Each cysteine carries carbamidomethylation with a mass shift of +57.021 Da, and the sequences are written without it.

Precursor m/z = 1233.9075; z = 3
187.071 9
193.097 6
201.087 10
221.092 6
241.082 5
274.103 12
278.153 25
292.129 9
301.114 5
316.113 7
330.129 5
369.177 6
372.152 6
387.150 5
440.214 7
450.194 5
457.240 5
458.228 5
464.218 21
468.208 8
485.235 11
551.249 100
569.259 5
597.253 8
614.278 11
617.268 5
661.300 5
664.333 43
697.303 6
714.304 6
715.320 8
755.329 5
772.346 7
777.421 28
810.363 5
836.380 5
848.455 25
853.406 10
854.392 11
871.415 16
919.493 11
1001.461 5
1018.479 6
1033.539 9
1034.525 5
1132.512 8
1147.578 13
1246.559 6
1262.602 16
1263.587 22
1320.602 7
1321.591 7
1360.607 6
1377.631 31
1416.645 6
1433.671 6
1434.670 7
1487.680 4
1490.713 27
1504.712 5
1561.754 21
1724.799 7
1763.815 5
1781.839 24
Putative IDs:
1. AGENLETGVFNMGLAEEGVGYALDDNNAALISGEMK (confidence 99%)
Modifications: none
Calculated mass: 3698.7080 Da
Share of listed intensity explained: 83%
Cleavages seen: 23 of 35
Protein match: Sugar ABC transporter, periplasmic sugar-binding protein (SPO0379, Q5LXG2)
Taxon: Ruegeria pomeroyi
Measured neutral mass: 3698.701 Da
Stretches of unproven order: A1-N4, N11-L14, E16-V19, G20-Y21, G33-E34, M35-K36
Peak identities: {"278.153": "y2", "464.218": "y4", "551.249": "y5", "664.333": "y6", "777.421": "y7", "848.455": "y8", "919.493": "y9", "1033.539": "y10", "1147.578": "y11", "1262.602": "y12", "1377.631": "y13", "1490.713": "y14", "1561.754": "y15", "1781.839": "y17", "372.152": "b4", "485.235": "b5", "614.278": "b6", "715.320": "b7", "772.346": "b8", "871.415": "b9", "1018.479": "b10", "1433.671": "b14", "1504.712": "b15", "1360.607": "y13-NH3", "1763.815": "y17-H2O", "468.208": "b5-NH3", "597.253": "b6-NH3", "853.406": "b9-H2O", "854.392": "b9-NH3", "1001.461": "b10-NH3", "1416.645": "b14-NH3", "1487.680": "b15-NH3", "457.240": "a5", "187.071": "int. GE", "193.097": "int. GY-CO", "201.087": "int. AE", "221.092": "int. GY", "274.103": "int. SGE", "292.129": "int. GYA", "301.114": "int. GEN", "316.113": "int. EEG", "330.129": "int. AEE", "387.150": "int. AEEG", "458.228": "int. NLET", "1434.670": "b14 isotope"}

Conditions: Species in the dataset: Alteromonas macleodii and Ruegeria pomeroyi DSS-3. The sample: strain: DSS-3; material: cells; medium: acetate. Protease used: trypsin. Which instrument? Orbitrap Fusion.